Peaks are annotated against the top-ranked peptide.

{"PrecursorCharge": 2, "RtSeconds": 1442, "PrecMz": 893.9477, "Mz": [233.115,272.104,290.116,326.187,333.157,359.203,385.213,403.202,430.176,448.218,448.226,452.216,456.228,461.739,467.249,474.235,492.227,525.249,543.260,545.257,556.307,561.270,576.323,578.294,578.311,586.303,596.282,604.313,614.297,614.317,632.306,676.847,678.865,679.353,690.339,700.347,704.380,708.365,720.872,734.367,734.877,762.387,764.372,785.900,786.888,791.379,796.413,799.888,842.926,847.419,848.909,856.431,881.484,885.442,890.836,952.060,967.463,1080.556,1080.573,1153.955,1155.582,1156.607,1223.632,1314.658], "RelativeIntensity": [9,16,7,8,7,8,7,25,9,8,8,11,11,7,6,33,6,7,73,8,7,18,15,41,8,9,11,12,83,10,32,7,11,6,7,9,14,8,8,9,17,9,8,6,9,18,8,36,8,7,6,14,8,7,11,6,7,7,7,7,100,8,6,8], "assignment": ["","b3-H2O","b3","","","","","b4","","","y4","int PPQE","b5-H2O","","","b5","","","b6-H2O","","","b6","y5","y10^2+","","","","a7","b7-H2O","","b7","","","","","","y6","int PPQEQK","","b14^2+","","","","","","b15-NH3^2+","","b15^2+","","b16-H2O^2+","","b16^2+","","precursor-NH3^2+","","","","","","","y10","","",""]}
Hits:
- ASMLASAPPQEQKQMLG - very high
Mods: none
Molecular formula: C75H127N21O25S2
Calculated monoisotopic mass: 1785.8753 Da
Precursor error: +3.1 ppm
Bond coverage: 11 of 16
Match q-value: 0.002
Species: Mus musculus
Precursor neutral mass: 1785.881 Da
Stretches of unproven order: A1-M3, P8-E11

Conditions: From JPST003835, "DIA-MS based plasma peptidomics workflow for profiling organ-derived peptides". The sample was obtained from Mus musculus. Sample details: material: kidney; extract: endogenous peptide extract. Digestion enzyme: none used. The spectra were recorded on timsTOF HT.